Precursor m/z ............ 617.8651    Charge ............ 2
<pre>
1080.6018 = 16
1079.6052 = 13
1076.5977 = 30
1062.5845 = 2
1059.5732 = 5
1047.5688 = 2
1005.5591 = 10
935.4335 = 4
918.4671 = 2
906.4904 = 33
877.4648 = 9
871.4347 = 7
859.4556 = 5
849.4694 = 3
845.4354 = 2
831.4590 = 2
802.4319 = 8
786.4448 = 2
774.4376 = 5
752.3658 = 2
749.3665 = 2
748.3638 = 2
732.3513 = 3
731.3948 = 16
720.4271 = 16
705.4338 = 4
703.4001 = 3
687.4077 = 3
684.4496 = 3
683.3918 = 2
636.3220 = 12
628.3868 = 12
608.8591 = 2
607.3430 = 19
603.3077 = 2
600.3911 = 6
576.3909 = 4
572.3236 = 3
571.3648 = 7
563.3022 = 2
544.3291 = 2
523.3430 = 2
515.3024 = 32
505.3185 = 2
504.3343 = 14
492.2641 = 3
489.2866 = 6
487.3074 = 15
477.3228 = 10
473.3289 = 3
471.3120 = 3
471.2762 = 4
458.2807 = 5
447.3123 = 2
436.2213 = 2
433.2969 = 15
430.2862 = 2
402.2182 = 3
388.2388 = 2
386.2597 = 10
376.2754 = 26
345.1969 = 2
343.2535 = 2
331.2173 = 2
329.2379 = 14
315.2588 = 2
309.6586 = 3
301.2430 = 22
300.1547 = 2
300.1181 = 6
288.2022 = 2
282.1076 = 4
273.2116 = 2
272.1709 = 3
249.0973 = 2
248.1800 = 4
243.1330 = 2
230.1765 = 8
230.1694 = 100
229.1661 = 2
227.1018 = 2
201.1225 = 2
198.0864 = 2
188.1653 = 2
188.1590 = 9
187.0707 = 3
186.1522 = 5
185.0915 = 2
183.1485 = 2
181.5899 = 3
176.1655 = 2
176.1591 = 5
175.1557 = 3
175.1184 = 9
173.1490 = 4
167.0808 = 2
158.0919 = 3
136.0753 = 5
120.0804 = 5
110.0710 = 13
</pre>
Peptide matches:
- (+229.16)-VGELCAGK(+229.16) (prob. 0.99)
Modifications: a TMT 6/10/11-plex tag on the N-terminus and a TMT 6/10/11-plex tag on K8; Formula: C48[13C]8H97N11[15N]2O15S; Calculated monoisotopic mass: 1233.7157 Da; Bond coverage: 7 of 7; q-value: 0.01; Precursor neutral mass: 1233.716 Da; Order not fixed by the main ion series: none
Fragment assignments: 230.1694 [cleaved tag]; 906.4904 [y7]; 515.3024 [b3]; 376.2754 [y1]; 301.2430 [a1]; 607.3430 [y4]; 720.4271 [y5]; 731.3948 [b5]; 433.2969 [y2]; 487.3074 [a3]; 329.2379 [b1]; 504.3343 [y3]; 628.3868 [b4]; 386.2597 [b2]; 802.4319 [b6]; 600.3911 [a4]; 774.4376 [a6]; 859.4556 [b7]; 703.4001 [y5-NH3]; 849.4694 [y6]; 608.8591 [parent-H2O++]; 831.4590 [y6-H2O]; 300.1547 [internal-GEL]

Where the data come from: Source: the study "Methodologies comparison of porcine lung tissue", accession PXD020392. The analysed material came from Sus scrofa domesticus. Sample conditions: material: lung tissue; tmt mix: control and hydrogen sulfide inhalation lung samples; fraction: fraction 4. Proteins were cut into peptides with trypsin. Fragment spectra were generated by HCD and measured on Orbitrap Fusion Lumos.